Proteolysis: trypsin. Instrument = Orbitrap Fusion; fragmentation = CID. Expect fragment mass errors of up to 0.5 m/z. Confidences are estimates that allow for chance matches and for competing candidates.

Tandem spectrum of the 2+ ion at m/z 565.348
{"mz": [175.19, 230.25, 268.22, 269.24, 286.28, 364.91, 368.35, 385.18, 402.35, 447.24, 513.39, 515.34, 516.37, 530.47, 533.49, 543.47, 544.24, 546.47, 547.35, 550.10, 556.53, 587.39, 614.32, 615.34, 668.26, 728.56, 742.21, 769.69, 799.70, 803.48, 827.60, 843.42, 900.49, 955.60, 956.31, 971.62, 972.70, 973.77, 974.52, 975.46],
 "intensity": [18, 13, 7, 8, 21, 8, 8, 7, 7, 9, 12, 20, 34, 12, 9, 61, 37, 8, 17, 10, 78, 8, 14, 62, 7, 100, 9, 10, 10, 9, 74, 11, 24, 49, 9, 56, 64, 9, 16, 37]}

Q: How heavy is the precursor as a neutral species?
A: 1128.681 Da, which is the difference m/z − 1.00728 multiplied by 2.

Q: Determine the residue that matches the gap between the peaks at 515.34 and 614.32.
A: Subtraction gives 98.98, which matches the residue mass of valine (V) (99.07).

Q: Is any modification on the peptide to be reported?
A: The answer is yes: a TMT 6/10/11-plex tag on the N-terminus.

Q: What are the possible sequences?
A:
  [TMT6plex]-GTQVLVQR: firm

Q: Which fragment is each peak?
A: {"b_5": 728.56, "p-H2O++": 556.53, "b_6": 827.60, "b_4": 615.34, "b_7": 955.60, "b_3": 516.37, "y_2-NH3": 286.28, "y_4": 515.34, "y_1": 175.19, "y_5": 614.32, "y_7": 843.42, "a_4": 587.39, "y_3-NH3": 385.18, "y_3": 402.35}

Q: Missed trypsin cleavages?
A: Missed cleavages: none.

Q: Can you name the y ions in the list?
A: y1, y3, y4, y5 and y7.

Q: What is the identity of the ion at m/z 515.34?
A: It is y_4 at m/z 515.34: the last 4 residues (LVQR), charge 1+.

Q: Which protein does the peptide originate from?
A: RAD50-interacting protein 1 (PAPYR_4774, A0ABQ8UML3), residues 731 to 738.